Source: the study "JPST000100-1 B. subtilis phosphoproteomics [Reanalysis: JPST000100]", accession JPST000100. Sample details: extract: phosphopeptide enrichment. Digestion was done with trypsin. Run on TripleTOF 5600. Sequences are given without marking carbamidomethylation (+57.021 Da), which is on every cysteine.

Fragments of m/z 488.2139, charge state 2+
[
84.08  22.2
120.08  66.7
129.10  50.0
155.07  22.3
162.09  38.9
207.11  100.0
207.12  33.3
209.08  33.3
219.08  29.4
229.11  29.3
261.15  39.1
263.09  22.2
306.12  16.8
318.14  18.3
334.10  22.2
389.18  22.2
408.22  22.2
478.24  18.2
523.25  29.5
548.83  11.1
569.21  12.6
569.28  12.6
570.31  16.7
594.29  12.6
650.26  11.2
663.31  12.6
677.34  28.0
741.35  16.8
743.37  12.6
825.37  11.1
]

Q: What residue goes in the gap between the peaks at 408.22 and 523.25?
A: The peaks are 115.03 apart, matching aspartate (D) with residue mass 115.03.

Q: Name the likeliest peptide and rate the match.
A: SFM(+15.99)ADFNK, firm, 99%

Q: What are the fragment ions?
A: 261.15: y2 +NK | 408.22: y3 +F | 523.25: y4 +D | 594.29: y5 +A | 389.18: b4-CH4SO | 207.12: a2

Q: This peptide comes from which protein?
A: Iron(3+)-hydroxamate-binding protein YxeB (yxeB, P54941), residues 162 to 169.

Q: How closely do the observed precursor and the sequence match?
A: The calculated m/z equals 488.2157; accordingly, the error equals -3.6 ppm.

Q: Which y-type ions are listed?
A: y2, y3, y4 and y5.

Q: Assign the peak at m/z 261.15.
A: m/z 261.15 is due to y2, that is, the last 2 residues (NK), charge 1+.